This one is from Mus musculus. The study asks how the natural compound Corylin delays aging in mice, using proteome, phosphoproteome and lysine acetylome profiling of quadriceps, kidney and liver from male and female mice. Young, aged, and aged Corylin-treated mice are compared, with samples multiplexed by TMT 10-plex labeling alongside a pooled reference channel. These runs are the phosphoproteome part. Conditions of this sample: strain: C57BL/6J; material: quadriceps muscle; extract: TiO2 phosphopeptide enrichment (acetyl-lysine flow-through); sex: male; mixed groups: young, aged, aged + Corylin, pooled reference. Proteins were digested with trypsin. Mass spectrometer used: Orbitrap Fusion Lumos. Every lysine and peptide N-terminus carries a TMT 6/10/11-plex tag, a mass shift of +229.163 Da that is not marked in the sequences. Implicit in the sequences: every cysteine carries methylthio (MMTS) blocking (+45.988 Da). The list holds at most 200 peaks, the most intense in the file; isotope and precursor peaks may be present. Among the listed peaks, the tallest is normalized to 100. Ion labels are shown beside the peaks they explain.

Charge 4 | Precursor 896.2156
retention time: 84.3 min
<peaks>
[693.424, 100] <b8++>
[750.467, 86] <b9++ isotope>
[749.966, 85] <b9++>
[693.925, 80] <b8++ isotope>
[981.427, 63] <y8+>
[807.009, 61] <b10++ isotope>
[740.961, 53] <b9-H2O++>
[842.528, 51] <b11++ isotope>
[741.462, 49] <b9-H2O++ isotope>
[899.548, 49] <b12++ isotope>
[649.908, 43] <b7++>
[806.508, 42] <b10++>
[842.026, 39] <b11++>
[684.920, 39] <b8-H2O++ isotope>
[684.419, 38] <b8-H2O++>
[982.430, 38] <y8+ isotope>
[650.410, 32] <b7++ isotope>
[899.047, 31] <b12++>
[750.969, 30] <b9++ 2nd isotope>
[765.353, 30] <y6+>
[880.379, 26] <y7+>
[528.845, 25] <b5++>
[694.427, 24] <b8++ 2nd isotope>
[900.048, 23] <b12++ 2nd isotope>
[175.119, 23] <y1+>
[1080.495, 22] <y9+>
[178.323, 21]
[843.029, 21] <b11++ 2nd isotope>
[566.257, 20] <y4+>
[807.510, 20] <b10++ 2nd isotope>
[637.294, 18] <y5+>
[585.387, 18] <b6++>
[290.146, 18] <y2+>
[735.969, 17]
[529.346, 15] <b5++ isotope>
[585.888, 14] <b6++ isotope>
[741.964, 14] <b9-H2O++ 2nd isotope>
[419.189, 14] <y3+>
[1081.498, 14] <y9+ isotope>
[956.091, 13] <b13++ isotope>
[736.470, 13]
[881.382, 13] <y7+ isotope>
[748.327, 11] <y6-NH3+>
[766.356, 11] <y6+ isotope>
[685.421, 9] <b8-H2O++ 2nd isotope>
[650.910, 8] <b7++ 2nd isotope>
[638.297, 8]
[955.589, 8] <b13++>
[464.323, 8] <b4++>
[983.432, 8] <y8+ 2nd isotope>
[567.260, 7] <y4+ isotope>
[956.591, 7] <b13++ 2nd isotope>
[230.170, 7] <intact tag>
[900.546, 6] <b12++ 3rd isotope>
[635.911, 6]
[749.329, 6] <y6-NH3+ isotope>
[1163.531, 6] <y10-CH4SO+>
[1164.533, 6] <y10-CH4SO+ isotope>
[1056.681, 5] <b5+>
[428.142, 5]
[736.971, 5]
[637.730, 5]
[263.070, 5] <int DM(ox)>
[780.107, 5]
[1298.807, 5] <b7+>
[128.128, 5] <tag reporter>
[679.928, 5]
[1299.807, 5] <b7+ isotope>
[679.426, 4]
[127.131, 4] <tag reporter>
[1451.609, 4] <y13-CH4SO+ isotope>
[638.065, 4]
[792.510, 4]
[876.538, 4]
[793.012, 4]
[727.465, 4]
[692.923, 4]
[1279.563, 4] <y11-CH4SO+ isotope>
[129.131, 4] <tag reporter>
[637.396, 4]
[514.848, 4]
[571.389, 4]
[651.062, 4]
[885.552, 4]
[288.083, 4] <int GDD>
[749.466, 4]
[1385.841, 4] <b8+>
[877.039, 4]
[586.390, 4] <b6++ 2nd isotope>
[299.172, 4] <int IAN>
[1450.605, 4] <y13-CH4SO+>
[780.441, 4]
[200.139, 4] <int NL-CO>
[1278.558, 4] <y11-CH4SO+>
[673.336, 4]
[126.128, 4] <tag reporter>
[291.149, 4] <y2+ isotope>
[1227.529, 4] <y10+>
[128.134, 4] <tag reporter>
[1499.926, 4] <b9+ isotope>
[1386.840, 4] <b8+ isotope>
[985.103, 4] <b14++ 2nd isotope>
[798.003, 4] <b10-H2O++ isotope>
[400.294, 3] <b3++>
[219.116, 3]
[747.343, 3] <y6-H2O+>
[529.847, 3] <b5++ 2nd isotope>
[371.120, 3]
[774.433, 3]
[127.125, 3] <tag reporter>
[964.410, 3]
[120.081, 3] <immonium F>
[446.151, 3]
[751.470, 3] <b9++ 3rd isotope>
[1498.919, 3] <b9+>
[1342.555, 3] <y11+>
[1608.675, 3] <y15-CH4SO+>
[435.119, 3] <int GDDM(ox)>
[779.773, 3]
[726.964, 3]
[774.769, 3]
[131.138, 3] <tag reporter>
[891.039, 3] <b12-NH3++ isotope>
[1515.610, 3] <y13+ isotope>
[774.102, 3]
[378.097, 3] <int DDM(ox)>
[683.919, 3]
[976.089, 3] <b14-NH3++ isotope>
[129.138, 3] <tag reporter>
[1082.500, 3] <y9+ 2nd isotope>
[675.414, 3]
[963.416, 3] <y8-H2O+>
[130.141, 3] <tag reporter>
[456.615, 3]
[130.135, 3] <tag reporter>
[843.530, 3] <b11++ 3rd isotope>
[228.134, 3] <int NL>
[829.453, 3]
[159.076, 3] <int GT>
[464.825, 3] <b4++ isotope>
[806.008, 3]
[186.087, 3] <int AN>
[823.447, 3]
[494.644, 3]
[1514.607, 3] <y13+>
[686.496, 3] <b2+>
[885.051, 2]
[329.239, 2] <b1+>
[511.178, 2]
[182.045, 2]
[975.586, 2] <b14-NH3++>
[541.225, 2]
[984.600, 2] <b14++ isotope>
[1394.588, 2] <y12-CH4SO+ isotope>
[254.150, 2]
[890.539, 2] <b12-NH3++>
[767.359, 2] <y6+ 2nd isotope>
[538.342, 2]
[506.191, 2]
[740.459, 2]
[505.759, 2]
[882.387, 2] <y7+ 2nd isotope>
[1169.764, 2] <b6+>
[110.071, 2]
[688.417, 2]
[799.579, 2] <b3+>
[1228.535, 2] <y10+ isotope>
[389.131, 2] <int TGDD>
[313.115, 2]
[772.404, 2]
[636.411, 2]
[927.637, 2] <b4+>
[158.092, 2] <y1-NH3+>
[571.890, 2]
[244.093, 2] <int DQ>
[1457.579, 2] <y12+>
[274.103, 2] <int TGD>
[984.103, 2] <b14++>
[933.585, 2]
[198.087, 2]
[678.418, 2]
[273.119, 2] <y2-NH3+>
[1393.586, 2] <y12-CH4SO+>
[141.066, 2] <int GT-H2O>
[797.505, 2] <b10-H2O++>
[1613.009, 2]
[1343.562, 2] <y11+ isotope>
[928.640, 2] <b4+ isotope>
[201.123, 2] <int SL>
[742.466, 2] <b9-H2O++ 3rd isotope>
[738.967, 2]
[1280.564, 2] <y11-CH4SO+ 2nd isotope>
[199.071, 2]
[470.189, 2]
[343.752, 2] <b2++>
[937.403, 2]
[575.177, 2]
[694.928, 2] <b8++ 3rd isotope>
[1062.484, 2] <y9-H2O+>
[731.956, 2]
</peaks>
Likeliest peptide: VKLQELESLIANLGTGDDM(ox)VTDQAFEDR
Conf.: 0.99
Modifications: oxidation on M19
Intensity explained: 87%
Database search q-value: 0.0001
Source protein: Laminin subunit gamma-1 (Lamc1, P02468)
Location: 1045-1072
Species: Mus musculus
Observed mass: 3580.833 Da
Residues whose order the peaks leave open: none